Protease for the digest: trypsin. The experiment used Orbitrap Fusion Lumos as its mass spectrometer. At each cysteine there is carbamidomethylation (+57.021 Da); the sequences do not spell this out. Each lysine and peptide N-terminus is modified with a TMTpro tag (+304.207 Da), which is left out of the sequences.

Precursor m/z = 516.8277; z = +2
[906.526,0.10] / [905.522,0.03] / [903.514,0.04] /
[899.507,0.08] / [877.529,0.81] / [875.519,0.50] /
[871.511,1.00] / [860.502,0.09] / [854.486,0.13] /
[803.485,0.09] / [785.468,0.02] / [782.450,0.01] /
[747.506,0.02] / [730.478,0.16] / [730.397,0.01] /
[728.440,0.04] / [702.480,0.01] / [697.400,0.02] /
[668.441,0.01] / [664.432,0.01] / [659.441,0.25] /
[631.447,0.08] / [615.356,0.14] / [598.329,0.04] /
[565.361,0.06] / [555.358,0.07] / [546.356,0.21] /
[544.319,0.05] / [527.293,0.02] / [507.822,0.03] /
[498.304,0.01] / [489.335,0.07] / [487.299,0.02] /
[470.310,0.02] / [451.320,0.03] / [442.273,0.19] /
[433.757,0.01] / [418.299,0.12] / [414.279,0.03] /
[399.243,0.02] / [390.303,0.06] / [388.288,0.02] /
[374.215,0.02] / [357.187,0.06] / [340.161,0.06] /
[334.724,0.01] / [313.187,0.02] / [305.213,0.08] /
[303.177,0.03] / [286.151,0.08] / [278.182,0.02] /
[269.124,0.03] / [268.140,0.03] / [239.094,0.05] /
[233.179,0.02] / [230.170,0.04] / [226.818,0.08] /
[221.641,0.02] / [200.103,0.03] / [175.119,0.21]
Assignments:
175.12 y1
303.18 y2
374.22 y3
487.30 y4
544.32 y5
615.36 y6
418.30 b1
489.34 b2
546.36 b3
659.44 b4
730.48 b5
286.15 y2-NH3
357.19 y3-NH3
527.29 y5-NH3
598.33 y6-NH3
390.30 a1
631.45 a4
702.48 a5
507.82 precursor-H2O²⁺
313.19 LAQ internal
305.21 intact tag
What it could be:
#1 LAGLAQR (confidence 99%)
Calculated monoisotopic mass: 1031.6412 Da; Precursor error: -0.4 ppm; Share of listed intensity explained: 31%; Bond coverage: 6 of 6; Order not shown by the fragments: none